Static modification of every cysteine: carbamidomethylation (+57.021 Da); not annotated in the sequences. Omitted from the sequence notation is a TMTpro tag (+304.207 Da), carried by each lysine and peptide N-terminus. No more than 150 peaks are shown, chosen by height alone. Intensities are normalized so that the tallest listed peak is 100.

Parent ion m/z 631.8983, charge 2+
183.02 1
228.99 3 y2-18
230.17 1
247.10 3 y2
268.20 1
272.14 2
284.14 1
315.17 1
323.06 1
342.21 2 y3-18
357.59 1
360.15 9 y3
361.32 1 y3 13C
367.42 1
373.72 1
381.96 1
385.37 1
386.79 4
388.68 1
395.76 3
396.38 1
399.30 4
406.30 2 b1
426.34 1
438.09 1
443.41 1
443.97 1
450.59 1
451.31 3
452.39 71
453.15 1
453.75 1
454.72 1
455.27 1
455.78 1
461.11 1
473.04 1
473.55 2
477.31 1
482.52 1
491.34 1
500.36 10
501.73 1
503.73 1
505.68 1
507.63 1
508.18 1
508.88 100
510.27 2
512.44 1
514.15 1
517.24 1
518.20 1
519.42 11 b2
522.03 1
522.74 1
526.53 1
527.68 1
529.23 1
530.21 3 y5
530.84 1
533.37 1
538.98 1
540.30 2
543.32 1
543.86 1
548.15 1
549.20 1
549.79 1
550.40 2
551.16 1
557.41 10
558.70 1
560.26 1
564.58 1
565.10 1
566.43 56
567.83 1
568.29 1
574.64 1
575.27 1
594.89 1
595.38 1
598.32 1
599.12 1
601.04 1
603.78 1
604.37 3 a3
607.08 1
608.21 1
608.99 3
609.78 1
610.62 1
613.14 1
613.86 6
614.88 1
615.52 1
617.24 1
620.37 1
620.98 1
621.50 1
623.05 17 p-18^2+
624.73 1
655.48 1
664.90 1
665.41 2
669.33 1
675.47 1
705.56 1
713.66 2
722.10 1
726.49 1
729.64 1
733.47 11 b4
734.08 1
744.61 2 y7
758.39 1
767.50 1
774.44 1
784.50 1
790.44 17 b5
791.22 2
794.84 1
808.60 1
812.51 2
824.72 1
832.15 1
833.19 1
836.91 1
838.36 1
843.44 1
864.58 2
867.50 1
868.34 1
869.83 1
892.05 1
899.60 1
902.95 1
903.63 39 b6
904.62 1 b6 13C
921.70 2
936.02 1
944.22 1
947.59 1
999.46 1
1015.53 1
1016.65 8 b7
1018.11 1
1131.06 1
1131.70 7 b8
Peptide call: TLLTGLLDL - 99%
Chemical formula: C52[13C]7H104N10[15N]2O17
Calculated mass: 1261.7818 Da
Share of listed intensity explained: 29%
Bond coverage: 7 of 8
Protein's organism: Mus musculus
Precursor neutral mass: 1261.782 Da
Peptide ends: one end was not made by the enzyme
Residues the ladder does not order: L3-T4

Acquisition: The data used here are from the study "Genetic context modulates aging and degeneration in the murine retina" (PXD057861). The specimen is from Mus musculus. Conditions of this sample: material: retina; mixed conditions: nine mouse strains at 4, 12 and 18 months, both sexes, plus pooled carrier channel. Proteins were cut into peptides with trypsin. MS/MS on Orbitrap Eclipse, fragmentation by CID. Low-resolution MS/MS; allow 0.5 m/z on fragment masses.